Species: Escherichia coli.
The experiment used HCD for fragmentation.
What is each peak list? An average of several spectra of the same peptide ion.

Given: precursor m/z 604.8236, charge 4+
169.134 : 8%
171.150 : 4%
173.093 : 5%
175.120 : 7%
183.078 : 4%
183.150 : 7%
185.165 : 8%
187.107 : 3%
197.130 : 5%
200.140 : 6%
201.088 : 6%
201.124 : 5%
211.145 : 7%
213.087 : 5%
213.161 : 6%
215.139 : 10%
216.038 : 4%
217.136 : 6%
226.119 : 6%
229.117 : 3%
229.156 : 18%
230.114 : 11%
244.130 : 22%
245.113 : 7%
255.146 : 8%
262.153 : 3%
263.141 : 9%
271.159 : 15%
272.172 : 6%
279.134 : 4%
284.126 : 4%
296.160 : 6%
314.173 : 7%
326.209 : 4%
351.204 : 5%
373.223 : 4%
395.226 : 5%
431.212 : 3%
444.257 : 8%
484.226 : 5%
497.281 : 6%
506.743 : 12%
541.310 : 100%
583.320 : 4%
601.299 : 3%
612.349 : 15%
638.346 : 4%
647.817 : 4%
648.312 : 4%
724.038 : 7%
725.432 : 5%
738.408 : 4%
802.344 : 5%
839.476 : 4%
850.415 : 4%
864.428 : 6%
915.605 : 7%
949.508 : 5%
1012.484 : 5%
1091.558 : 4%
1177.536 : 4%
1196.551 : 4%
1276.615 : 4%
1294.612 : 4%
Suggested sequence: EALMGVMGDKYVVALNLAPATPR [near certain, 99%]
Formula: C107H178N28O31S2
Calculated mass: 2415.2654 Da
Source protein: Protein translocase subunit SecD (secD, P0AG90)
Residues: 89-111
Taxon: Escherichia coli
Order not shown by the fragments: E1-A2, M4-V6, M7-V12, V13-L15
Interpreted peaks: 173.093: a2; 175.120: y1; 183.078: b2-H2O; 201.088: b2; 244.130: internal-DK; 255.146: y2-NH3; 262.153: y5-H2O^2+; 263.141: internal-YV; 271.159: y5^2+; 272.172: y2; 296.160: b3-H2O; 314.173: b3; 373.223: y3; 444.257: y4; 484.226: b5-H2O; 541.310: y5; 601.299: b6; 612.349: y6; 647.817: b12^2+; 648.312: b12^2+ iso1; 725.432: y7; 839.476: y8; 949.508: y18-NH3^2+; 1177.536: b11-H2O; 1276.615: b12-H2O; 1294.612: b12